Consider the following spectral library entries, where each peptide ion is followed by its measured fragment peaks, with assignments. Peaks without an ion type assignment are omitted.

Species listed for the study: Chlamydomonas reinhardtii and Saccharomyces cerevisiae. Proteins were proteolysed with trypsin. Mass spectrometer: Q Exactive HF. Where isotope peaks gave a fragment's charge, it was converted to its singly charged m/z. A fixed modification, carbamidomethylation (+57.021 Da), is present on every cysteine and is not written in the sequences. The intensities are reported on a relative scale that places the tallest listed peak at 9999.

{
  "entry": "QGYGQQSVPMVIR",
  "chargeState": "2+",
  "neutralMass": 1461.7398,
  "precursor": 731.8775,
  "m_z": [101.071, 136.076, 158.093, 168.077, 175.119, 185.167, 186.088, 197.128, 213.159, 288.202, 332.124, 349.152, 389.147, 406.173, 517.203, 598.333, 615.364, 645.263, 714.427, 801.466, 929.523, 1114.610],
  "I": [815, 3701, 591, 1006, 4079, 605, 2248, 432, 685, 739, 2289, 1709, 1279, 1284, 1063, 493, 9999, 545, 1199, 5473, 3662, 2429],
  "annotation": ["a1", "imm(Y)", "a2", "b2-H2O", "y1", "internal-VI-CO", "b2", "internal-VP", "internal-VI", "y2", "b3-NH3", "b3", "b4-NH3", "b4", "b5-NH3", "y5-NH3", "y5", "b6-NH3", "y6", "y7", "y8", "y10"]
}
Estimated probability: 99%

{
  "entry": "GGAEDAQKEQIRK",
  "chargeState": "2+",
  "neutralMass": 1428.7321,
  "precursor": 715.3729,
  "m_z": [129.102, 186.088, 303.215, 316.117, 412.147, 416.299, 544.356, 673.400, 706.857, 801.493, 929.558, 930.553, 1000.595, 1115.611, 1429.741],
  "I": [737, 1038, 864, 285, 334, 289, 1001, 2588, 832, 2385, 760, 765, 1034, 811, 9999],
  "annotation": ["y1-H2O", "b3", "y2", "internal-AED", "b5-H2O", "y3", "y4", "y5", "p-NH3²⁺", "y6", "y7", "y7+i", "y8", "y9", "p"]
}
Estimated probability: 99%